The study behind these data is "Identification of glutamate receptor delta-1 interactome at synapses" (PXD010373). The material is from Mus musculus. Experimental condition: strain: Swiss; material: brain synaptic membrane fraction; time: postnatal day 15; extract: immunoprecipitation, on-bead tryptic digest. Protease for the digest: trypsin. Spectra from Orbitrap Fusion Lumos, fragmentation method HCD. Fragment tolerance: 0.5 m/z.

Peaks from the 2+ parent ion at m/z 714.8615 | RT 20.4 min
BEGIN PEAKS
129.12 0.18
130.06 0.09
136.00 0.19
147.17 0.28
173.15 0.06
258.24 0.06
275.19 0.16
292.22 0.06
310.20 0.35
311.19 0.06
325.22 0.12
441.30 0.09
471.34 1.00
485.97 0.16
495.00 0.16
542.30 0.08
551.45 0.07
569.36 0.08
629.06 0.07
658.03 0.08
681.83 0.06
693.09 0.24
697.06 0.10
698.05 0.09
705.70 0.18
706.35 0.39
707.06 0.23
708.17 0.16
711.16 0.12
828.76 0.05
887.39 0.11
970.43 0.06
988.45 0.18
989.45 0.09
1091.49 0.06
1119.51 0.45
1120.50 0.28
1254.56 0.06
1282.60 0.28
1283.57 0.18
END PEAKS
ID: TATVRETQTMYK [confident, 99%]
Modifications: none; Formula: C60H101N17O21S; Calculated monoisotopic mass: 1427.7079 Da; Mass error: +0.4 ppm; Explained intensity: 53%; Cleavages seen: 5 of 11; Protein match: Protein Aster-B (Gramd1b, Q80TI0); Location: 442-453; Taxon: Mus musculus; Measured neutral mass: 1427.708 Da; Order not shown by the fragments: T1-A2, T3-Q8
Peak labels:
147.17: y1
310.20: y2
441.30: y3
542.30: y4
629.06: y10^2
173.15: b2
887.39: b8
988.45: b9
495.00: b9^2
1119.51: b10
1282.60: b11
129.12: y1-H2O
292.22: y2-H2O
569.36: y9-H2O^2
970.43: b9-H2O
551.45: b10-H2O^2
1091.49: a10
1254.56: a11
705.70: parent-H2O^2
136.00: imm Y
989.45: b9 isotope
1120.50: b10 isotope
1283.57: b11 isotope